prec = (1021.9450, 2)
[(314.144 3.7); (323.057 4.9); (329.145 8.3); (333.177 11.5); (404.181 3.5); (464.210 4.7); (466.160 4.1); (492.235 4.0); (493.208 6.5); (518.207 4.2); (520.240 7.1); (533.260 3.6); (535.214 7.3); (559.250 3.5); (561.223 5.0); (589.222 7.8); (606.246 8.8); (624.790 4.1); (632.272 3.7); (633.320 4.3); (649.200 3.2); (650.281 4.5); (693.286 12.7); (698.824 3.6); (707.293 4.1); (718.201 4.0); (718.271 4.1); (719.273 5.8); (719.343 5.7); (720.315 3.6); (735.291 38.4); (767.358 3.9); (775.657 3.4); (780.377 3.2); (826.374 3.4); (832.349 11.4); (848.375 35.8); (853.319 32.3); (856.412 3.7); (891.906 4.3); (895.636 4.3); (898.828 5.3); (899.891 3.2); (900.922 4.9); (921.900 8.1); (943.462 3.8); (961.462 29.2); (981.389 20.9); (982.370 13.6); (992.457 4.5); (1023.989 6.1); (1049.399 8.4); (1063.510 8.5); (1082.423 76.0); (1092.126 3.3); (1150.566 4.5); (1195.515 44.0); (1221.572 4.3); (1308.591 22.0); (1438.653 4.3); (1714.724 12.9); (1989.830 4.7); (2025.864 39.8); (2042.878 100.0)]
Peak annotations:
- 333.177: y(3) +ADK
- 533.260: y(5) +AE
- 693.286: y(6) +C(cam)
- 853.319: y(7) +C(cam)
- 981.389: y(8) +Q
- 1082.423: y(9) +T
- 1195.515: y(10) +L
- 1308.591: y(11) +I
- 1714.724: y(14) +YNE
- 921.900: y(15)++ +Q
- 329.145: b(3) +AEQ
- 606.246: b(5) +YN
- 735.291: b(6) +E
- 848.375: b(7) +I
- 961.462: b(8) +L
- 589.222: b(5)-NH3
- 718.271: b(6)-NH3
- 943.462: b(8)-H2O
- 2042.878: precursor
- 520.240: int YNEI
- 535.214: int EQYN
Sequence: AEQYNEILTQC(cam)C(cam)AEADK (very high)
Molecular formula: C83H131N23O33S2
Mass error: +1.6 ppm
Explained intensity: 67%
Bond coverage: 11 of 16
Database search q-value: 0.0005
Protein match: Albumin (Alb, P07724)
Protein's organism: Mus musculus
Stretches of unproven order: A1-E2, Y4-N5, A13-E14, A15-K17

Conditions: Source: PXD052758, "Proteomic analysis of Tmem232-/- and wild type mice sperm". Sample species: Mus musculus. Recorded for this sample: material: sperm from caudal epididymis; time: 8 weeks old; multiplexed genotypes: Tmem232 knockout and wild type. The peptides come from proteins digested with trypsin. Data were collected on timsTOF Pro. Fragment peaks have been charge-reduced to 1+ wherever their charge could be determined.